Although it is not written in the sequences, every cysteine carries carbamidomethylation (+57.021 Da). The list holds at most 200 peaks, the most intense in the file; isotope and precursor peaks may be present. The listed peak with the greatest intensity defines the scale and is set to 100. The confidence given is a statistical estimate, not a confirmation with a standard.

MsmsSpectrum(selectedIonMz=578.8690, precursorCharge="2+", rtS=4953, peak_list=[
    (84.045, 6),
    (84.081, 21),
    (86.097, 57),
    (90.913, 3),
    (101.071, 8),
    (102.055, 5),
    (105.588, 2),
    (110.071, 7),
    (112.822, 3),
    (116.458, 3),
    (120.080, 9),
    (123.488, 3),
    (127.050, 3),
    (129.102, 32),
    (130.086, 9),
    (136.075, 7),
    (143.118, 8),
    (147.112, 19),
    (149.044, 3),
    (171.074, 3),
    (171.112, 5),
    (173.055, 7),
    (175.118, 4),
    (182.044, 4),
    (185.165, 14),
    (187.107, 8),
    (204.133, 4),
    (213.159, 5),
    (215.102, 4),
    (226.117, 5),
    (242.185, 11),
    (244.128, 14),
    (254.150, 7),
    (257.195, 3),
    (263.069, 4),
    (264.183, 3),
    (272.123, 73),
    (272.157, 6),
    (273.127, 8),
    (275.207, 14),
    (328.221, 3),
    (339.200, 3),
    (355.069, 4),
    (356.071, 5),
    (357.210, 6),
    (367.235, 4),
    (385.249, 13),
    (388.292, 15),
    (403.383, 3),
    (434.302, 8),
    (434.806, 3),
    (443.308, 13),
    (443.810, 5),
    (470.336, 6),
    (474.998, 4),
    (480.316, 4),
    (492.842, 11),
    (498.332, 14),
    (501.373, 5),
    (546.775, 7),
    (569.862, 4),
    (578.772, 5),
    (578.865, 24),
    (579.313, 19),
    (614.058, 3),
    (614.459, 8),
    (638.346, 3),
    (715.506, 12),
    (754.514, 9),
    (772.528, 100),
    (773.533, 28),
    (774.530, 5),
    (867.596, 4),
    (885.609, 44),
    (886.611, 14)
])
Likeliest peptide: GDVLGTLILKK
P(correct): 0.99
Competing matches: nothing close
Share of listed intensity explained: 77% | Cleavages seen: 9 of 10 | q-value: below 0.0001
Peak annotations: 84.081 -> immonium K-17, 86.097 -> immonium L/I, 129.102 -> y1-18, 130.086 -> y1-17, 143.118 -> int(LG-28), 147.112 -> y1, 171.112 -> int(LG), 173.055 -> b2, 185.165 -> int(VL-28), 187.107 -> int(DV-28), 213.159 -> int(VL), 215.102 -> int(DV), 242.185 -> int(LK), 244.128 -> a3, 254.150 -> int(LGT-18), 257.195 -> y2-18, 272.123 -> b3, 272.157 -> int(LGT), 273.127 -> b3 iso1, 275.207 -> y2, 328.221 -> int(TLI), 388.292 -> y3, 434.302 -> y8-18(2+), 434.806 -> y8-18(2+) iso1, 443.308 -> y8(2+), 443.810 -> y8(2+) iso1, 492.842 -> y9(2+), 501.373 -> y4, 569.862 -> p-18(2+), 578.865 -> p(2+), 614.459 -> y5, 638.346 -> b7-18, 715.506 -> y6, 754.514 -> y7-18, 772.528 -> y7, 773.533 -> y7 iso1, 774.530 -> y7 iso2, 867.596 -> y8-18, 885.609 -> y8, 886.611 -> y8 iso1

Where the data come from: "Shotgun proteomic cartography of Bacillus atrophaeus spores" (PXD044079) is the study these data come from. Derived from Bacillus atrophaeus ATCC 9372. Cleavage enzyme: trypsin. Spectra from Q Exactive HF.